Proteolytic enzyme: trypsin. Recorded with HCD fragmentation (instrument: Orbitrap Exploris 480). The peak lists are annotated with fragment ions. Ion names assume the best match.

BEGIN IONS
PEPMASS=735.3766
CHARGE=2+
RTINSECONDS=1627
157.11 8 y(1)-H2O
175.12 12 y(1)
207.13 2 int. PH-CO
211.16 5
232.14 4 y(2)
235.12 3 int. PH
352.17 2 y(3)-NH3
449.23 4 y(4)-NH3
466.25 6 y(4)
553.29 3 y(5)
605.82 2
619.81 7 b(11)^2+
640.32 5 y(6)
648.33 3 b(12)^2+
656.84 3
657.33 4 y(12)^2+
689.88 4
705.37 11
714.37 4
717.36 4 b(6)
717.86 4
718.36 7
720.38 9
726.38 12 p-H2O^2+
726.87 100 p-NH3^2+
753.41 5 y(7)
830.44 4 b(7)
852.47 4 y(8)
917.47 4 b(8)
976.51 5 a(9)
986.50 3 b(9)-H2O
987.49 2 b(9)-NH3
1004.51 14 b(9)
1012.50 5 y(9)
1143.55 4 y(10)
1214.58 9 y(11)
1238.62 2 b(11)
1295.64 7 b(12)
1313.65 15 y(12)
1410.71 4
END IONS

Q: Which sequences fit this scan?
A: RVAMC[Carbamidomethyl]VLSSPHGR (99%)

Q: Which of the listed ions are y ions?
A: y1, y2, y4, y5, y6, y7, y8, y9, y10, y11 and y12.

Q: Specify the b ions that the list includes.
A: b6, b7, b8, b9, b11 and b12.